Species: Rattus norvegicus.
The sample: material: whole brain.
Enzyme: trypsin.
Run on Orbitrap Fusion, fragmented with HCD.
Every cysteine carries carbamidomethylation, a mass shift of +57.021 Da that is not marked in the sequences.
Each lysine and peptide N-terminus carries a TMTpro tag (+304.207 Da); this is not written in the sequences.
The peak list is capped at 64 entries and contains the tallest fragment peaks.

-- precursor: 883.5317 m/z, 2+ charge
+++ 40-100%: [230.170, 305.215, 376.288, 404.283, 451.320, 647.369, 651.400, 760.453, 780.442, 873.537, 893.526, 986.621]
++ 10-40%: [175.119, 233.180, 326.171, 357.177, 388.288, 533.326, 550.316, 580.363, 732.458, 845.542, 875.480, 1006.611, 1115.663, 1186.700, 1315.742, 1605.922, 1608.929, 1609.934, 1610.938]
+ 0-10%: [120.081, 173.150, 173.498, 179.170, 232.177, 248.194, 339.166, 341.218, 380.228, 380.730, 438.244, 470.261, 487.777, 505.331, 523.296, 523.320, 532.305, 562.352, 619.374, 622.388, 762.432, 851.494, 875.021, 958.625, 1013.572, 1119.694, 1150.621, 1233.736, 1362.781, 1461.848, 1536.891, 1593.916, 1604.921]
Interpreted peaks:
* 305.22 = cleaved tag
* 339.17 = ENL-H2O internal
* 341.22 = NLL internal
* 357.18 = ENL internal
* 376.29 = a1
* 404.28 = b1
* 451.32 = y1
* 470.26 = ENLL internal
* 505.33 = a2
* 533.33 = b2
* 562.35 = y2-H2O
* 580.36 = y2
* 619.37 = a3
* 647.37 = b3
* 651.40 = y3
* 732.46 = a4
* 760.45 = b4
* 762.43 = y4-H2O
* 780.44 = y4
* 845.54 = a5
* 873.54 = b5
* 875.02 = prec-NH3++
* 893.53 = y5
* 958.63 = a6
* 986.62 = b6
* 1006.61 = y6
* 1115.66 = b7
* 1119.69 = y7
* 1186.70 = b8
* 1233.74 = y8
* 1315.74 = b9
* 1362.78 = y9
Potential peptides:
#1 VENLLLEAEK, 99%
Calculated monoisotopic mass: 1765.0482 Da
Precursor error: +0.3 ppm
Matched intensity: 74%
Bond coverage: 9 of 9
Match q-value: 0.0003
Protein match: Rho-associated protein kinase 2 (Rock2, Q62868)
Residues the ladder does not order: none